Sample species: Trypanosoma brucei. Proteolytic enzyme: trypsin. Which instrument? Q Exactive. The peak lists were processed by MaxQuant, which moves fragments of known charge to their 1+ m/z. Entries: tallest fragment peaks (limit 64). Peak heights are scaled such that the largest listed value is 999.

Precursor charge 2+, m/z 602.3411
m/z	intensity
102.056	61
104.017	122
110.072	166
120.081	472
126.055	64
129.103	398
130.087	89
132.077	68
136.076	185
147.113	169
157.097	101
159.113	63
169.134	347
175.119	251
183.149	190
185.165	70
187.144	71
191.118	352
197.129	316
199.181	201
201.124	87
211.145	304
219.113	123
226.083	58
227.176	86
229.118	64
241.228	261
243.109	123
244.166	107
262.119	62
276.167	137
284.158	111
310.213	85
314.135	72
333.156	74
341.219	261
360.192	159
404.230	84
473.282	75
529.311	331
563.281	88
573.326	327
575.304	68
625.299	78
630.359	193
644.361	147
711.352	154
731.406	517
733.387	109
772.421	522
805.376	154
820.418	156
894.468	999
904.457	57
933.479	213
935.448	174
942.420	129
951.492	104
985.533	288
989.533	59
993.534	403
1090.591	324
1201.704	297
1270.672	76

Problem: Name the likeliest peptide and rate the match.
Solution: LPVYTTPVASR 99%

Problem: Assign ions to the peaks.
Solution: 175.119 y1; 529.311 y5; 630.359 y6; 731.406 y7; 894.468 y8; 993.534 y9; 1090.591 y10; 211.145 b2; 310.213 b3; 772.421 b7; 183.149 a2; 360.192 int. PVY; 136.076 imm(Y)

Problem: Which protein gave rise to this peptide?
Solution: Cilia- and flagella-associated protein 61 N-terminal domain-containing protein (Tb07.27M11.570, Q57WR9), residues 1078 to 1088.

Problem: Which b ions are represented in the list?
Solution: b2, b3 and b7.

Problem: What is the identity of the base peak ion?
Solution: m/z 894.468 corresponds to y8, i.e. the last 8 residues (YTTPVASR), charge 1+.

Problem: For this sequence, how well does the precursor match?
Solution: With a calculated m/z of 602.3402, the error comes to +1.4 ppm.